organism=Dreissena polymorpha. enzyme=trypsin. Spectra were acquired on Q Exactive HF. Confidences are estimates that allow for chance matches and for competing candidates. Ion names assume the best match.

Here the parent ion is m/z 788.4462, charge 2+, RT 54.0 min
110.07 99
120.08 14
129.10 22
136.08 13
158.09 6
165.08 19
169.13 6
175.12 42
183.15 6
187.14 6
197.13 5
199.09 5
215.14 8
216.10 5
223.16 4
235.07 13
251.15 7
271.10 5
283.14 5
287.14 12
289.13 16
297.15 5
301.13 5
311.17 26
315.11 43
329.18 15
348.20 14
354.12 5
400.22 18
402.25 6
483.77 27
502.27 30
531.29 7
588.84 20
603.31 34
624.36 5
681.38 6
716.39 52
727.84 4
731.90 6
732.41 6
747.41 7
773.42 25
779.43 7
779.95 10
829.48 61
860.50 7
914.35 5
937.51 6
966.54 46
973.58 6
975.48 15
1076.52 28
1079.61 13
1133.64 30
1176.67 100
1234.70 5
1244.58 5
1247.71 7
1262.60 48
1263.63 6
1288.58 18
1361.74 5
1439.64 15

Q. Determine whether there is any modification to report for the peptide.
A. No reportable modification.

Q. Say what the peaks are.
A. y1+ +R at 175.12; y4+ +PTE at 502.27; y5+ +T at 603.31; y6+ +I at 716.39; y7+ +L at 829.48; y8+ +H at 966.54; y8++ at 483.77; y9+ +L at 1079.61; y10+ +P at 1176.67; y10++ at 588.84; y11+ +A at 1247.71; y11++ at 624.36; y12+ +N at 1361.74; y12++ at 681.38; y13++ +T at 731.90; b2+ +IT at 215.14; b3+ +N at 329.18; b4+ +A at 400.22; b7+ +PLH at 747.41; b8+ +L at 860.50; b9+ +I at 973.58; y1-NH3+ at 158.09; y2-NH3+ at 287.14; b2-H2O+ at 197.13; b3-H2O+ at 311.17; a2+ at 187.14; precursor-H2O++ at 779.43; internal TN at 216.10; internal LH-CO at 223.16; internal LH at 251.15; internal NAP at 283.14; internal PLH at 348.20; immonium H at 110.07; y13++ iso1 at 732.41

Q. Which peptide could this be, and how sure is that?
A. ITNAPLHLITPTER
Match probability: 0.99